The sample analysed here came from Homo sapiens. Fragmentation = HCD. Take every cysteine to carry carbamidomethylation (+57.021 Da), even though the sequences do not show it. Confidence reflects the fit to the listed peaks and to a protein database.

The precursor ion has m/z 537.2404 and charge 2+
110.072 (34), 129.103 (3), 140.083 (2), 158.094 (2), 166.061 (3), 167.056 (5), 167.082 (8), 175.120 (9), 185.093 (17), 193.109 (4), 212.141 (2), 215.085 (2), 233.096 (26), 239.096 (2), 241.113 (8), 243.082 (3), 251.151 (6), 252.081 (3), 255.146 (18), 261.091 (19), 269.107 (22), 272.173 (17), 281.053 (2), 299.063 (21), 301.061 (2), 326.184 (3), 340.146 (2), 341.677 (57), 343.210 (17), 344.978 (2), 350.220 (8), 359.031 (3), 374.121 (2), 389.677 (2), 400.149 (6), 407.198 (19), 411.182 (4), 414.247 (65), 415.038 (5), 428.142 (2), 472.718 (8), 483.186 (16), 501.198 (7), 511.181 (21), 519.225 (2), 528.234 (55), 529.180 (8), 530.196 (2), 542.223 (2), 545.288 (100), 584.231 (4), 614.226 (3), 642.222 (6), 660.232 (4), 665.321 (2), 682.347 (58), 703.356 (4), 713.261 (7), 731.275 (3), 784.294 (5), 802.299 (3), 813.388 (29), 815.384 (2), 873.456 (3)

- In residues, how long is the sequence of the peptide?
  A total of 9 residues.

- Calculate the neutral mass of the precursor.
  Subtract 1.00728 from the m/z and multiply the result by 2: 1072.466 Da.

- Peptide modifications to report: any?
  No, nothing to report.

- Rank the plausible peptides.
  1) EMMHMAAPR, 99%

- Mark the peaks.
  y5 (545.288) | y4 (414.247) | y6 (682.347) | y6²⁺ (341.677) | parent-H2O²⁺ (528.234) | imm(H) (110.072) | y7 (813.388) | a2 (233.096) | int. MH (269.107) | b4-H2O (511.181) | b2 (261.091) | y7²⁺ (407.198) | y2-NH3 (255.146) | y3 (343.210) | y2 (272.173) | y1 (175.120) | y8²⁺ (472.718) | int. MH-CO (241.113) | b6-H2O (713.261) | int. MMH (400.149) | b5-H2O (642.222) | b7-H2O (784.294) | b5 (660.232) | int. HMAA (411.182) | b6 (731.275) | b2-H2O (243.082) | y3-NH3 (326.184) | y6-NH3 (665.321) | b3-H2O (374.121) | y1-NH3 (158.094) | int. HMA (340.146)

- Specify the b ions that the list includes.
  b2, b5 and b6.

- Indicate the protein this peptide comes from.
  NADH dehydrogenase [ubiquinone] iron-sulfur protein 7, mitochondrial (NDUFS7, O75251), residues 92 to 100.

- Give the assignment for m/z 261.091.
  m/z 261.091 = b2; the first 2 residues (EM), charge 1+.